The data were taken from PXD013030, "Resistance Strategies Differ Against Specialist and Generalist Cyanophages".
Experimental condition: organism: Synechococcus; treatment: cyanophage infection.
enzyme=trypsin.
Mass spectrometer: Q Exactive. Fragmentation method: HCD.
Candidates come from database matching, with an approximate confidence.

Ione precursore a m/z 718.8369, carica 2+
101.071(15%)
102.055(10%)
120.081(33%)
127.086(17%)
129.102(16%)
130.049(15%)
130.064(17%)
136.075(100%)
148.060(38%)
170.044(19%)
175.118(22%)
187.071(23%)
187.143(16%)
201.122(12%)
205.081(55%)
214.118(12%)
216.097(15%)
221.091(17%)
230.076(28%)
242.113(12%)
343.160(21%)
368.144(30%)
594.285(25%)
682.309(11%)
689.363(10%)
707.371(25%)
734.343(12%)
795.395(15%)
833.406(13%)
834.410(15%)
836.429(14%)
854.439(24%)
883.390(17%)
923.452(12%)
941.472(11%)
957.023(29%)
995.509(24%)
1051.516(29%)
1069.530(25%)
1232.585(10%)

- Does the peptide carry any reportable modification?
  No modifications to list.

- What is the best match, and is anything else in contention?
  {"EDLVHLFSQYGE": "99%"}

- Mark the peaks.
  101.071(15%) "imm(Q)"
102.055(10%) "a1"
120.081(33%) "imm(F)"
127.086(17%) "?"
129.102(16%) "?"
130.049(15%) "y1-H2O"
130.064(17%) "?"
136.075(100%) "imm(Y)"
148.060(38%) "y1"
170.044(19%) "?"
175.118(22%) "?"
187.071(23%) "y2-H2O"
187.143(16%) "?"
201.122(12%) "?"
205.081(55%) "y2"
214.118(12%) "?"
216.097(15%) "int SQ"
221.091(17%) "int YG"
230.076(28%) "?"
242.113(12%) "?"
343.160(21%) "?"
368.144(30%) "y3"
594.285(25%) "b5"
682.309(11%) "?"
689.363(10%) "b6-H2O"
707.371(25%) "b6"
734.343(12%) "?"
795.395(15%) "?"
833.406(13%) "?"
834.410(15%) "?"
836.429(14%) "b7-H2O"
854.439(24%) "b7"
883.390(17%) "?"
923.452(12%) "b8-H2O"
941.472(11%) "b8"
957.023(29%) "?"
995.509(24%) "?"
1051.516(29%) "b9-H2O"
1069.530(25%) "b9"
1232.585(10%) "b10"